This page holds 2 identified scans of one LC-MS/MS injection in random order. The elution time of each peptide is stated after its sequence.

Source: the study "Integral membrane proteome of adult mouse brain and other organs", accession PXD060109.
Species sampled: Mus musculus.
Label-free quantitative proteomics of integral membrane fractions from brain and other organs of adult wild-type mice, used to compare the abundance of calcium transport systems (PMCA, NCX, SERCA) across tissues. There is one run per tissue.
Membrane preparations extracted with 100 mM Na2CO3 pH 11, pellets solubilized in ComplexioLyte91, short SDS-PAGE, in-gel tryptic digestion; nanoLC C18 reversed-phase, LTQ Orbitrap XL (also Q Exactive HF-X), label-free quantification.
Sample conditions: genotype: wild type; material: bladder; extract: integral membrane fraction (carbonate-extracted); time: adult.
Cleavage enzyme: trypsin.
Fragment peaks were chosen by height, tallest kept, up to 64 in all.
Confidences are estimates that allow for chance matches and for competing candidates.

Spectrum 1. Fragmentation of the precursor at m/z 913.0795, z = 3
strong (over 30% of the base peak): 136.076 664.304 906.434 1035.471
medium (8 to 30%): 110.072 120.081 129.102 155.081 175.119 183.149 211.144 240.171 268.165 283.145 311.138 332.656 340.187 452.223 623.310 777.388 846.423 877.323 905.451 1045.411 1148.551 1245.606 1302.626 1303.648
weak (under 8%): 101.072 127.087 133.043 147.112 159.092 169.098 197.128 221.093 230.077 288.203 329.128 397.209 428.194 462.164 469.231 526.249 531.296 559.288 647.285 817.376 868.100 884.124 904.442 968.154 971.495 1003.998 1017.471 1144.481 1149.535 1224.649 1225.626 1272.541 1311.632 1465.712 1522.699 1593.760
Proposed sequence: YFYDQC(+57.02)PAVAGYGPIEQ(+0.98)LPDYNR (0.99)
Peak labels: 101.07 imm(Q) | 120.08 imm(F) | 127.09 int GP-CO | 133.04 imm(C(cam)) | 136.08 imm(Y) | 155.08 int GP | 169.10 int PA | 175.12 y1 | 183.15 int PI-CO | 211.14 int PI | 221.09 int GY | 268.17 int PAV | 283.15 a2 | 311.14 b2 | 329.13 int C(+57.02)PA | 332.66 y5 2+ | 340.19 int PIE | 397.21 int GPIE | 428.19 int C(+57.02)PAV | 452.22 y3 | 469.23 int PIEQ(+0.98) | 559.29 int PAVAGY | 623.31 y10 2+ | 647.29 y5-NH3 | 664.30 y5 | 777.39 y6 | 877.32 b6 | 906.43 y7 | 1017.47 y8-H2O | 1035.47 y8 | 1045.41 b8 | 1144.48 b9 | 1148.55 y9 | 1245.61 y10 | 1272.54 b11 | 1302.63 y11 | 1465.71 y12 | 1522.70 y13 | 1593.76 y14
tR = 124.0 min

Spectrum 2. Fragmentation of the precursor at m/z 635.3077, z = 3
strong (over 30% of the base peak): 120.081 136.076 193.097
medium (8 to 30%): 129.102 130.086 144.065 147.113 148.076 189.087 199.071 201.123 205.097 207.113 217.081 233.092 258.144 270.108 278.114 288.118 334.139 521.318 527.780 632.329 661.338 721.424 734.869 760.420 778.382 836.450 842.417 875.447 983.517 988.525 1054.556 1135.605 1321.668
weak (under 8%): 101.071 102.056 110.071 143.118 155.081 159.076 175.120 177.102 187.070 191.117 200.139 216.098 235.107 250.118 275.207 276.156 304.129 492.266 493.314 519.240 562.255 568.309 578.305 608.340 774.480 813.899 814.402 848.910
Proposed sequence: (+57.02)-YGASFGEFIDKLNEEK (0.85) or other (0.15)
Peak labels: 102.06 imm(E) | 120.08 imm(F) | 129.10 y1-H2O | 130.09 y1-NH3 | 136.08 imm(Y) | 147.11 y1 | 159.08 int AS | 177.10 int FG-CO | 187.07 int GE | 193.10 a1 | 205.10 int FG | 207.11 int SF-CO | 216.10 int GAS | 235.11 int SF | 250.12 a2 | 258.14 y2-H2O | 276.16 y2 | 278.11 b2 | 334.14 int FGE | 519.24 y4 | 568.31 y9 2+ | 632.33 y5 | 661.34 y11 2+ | 734.87 y12 2+ | 760.42 y6 | 778.38 y13 2+ | 813.90 y14 2+ | 814.40 y14 2+ 13C | 842.42 y15 2+ | 875.45 y7 | 988.53 y8 | 1135.61 y9 | 1321.67 y11
tR = 120.2 min